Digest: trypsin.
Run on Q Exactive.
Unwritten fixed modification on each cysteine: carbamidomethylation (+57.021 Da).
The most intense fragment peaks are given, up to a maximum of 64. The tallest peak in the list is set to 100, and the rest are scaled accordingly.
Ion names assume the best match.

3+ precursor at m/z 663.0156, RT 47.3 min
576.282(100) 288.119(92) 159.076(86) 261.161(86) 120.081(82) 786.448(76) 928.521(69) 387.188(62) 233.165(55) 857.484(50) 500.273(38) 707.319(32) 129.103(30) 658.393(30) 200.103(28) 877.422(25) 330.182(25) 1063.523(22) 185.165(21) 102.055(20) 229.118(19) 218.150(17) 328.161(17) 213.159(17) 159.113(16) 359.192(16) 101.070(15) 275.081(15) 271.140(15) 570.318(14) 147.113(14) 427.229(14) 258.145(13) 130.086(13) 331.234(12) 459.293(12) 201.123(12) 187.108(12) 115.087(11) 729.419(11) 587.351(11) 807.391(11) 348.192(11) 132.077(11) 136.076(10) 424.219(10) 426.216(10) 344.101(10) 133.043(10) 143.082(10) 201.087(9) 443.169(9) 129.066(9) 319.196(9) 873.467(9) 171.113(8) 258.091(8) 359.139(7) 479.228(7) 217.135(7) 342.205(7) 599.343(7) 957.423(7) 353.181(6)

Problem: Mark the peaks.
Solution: 147.11: y1, 218.15: y2, 331.23: y3, 459.29: y4, 587.35: y5, 658.39: y6, 729.42: y7, 786.45: y8, 857.48: y9, 928.52: y10, 159.08: b2, 288.12: b3, 387.19: b4, 500.27: b5, 599.34: b6, 129.10: y1-H2O, 130.09: y1-NH3, 201.12: y2-NH3, 359.19: a4, 115.09: int AA-CO, 129.07: int AG, 143.08: int AA, 159.11: int SV-CO, 171.11: int VA, 185.17: int VI-CO, 187.11: int SV, 200.10: int AQ, 201.09: int AE, 213.16: int VI, 229.12: int EV, 258.15: int SVA, 271.14: int AAQ, 275.08: int NC, 328.16: int AQQ, 342.21: int EVI, 101.07: imm. Q, 102.06: imm. E, 133.04: imm. C(cam)

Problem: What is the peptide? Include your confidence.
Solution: {"SAEVIVNCSVAAGAAQQLAK": "99%"}

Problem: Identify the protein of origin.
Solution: methylaspartate ammonia-lyase (TPE_1176, S6A3L3, Treponema pedis), residues 367 to 386.

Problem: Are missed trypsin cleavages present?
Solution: There are none.